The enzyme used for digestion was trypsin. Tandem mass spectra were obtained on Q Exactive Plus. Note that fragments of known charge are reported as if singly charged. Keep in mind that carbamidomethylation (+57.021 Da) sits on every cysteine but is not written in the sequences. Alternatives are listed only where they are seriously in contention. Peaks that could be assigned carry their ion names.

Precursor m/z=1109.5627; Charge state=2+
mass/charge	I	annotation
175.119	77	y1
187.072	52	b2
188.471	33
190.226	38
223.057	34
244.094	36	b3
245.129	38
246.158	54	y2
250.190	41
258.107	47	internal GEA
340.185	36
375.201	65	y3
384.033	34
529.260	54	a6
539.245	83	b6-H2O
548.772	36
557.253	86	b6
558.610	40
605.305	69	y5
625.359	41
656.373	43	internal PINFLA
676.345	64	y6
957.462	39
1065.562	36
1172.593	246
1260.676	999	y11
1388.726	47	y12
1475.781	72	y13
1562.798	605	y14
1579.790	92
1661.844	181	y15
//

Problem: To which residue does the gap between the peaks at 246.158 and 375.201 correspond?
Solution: The gap comes to 129.043. The residue that fits is glutamate (E), residue mass 129.043.

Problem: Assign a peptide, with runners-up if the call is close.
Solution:
  GEGEALVSSQPINFLAMVEAR, probability 0.99

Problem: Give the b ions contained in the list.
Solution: b2, b3 and b6.

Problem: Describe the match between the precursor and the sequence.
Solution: Calculated m/z: 1109.5623; error: +0.4 ppm.

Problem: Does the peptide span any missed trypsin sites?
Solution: No missed cleavages.

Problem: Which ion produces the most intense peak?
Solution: mz=1260.676; ion=y11; description=the last 11 residues (PINFLAMVEAR), charge 1+